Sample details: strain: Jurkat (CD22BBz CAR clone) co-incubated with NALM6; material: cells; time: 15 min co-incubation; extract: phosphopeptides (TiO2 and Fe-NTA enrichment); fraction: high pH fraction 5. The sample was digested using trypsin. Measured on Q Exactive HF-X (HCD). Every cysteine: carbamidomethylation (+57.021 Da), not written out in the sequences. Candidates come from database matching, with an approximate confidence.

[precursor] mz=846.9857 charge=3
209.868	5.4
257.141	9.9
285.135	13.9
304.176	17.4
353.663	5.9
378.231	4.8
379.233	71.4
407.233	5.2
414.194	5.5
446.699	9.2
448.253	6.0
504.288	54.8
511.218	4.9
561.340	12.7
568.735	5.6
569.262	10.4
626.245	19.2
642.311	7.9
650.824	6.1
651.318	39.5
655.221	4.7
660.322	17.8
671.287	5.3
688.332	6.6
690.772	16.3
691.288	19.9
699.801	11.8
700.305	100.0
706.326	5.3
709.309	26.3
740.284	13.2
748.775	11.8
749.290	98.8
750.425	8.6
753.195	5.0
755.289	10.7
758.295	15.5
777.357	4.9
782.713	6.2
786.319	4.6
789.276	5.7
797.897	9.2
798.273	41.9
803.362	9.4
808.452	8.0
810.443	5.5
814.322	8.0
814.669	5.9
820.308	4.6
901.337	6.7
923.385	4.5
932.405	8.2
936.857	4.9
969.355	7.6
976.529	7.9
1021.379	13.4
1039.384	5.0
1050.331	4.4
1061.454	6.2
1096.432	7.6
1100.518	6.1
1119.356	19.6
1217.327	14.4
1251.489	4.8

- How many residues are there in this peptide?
  20 residues in total.

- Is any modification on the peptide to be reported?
  Yes. What should be reported: phosphorylation on S16 and a heavy SILAC label on R20.

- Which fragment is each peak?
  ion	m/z
y3	407.23
y4	504.29
y5	671.29
y6	786.32
y7	901.34
b2	285.14
b4	569.26
b5	706.33
b5 2+	353.66
b6	777.36
b7 2+	446.70
b8 2+	511.22
b9 2+	568.74
b10	1251.49
b10 2+	626.25
b11 2+	690.77
b12 2+	755.29
y6-H3PO4	688.33
y7-H3PO4	803.36
y8-H3PO4	932.41
y9-H3PO4	1061.45
y16-H3PO4 2+	936.86
b3-H2O	414.19
b16-H3PO4 2+	969.36
a2	257.14
parent-H3PO4 3+	814.32

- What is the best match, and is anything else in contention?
  HFFHHADEDDEEEDDS[+79.9663]PPER[+6.0201]
Estimated confidence: confident, 99%

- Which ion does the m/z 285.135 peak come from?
  The annotation at m/z 285.135 is b2, which stands for the first 2 residues (HF), charge 1+.

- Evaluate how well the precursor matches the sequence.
  Error +0.5 ppm vs. calculated m/z 846.9853.

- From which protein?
  Inositol hexakisphosphate and diphosphoinositol-pentakisphosphate kinase 2 (PPIP5K2, O43314), residues 23 to 42.

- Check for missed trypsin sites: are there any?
  No missed sites.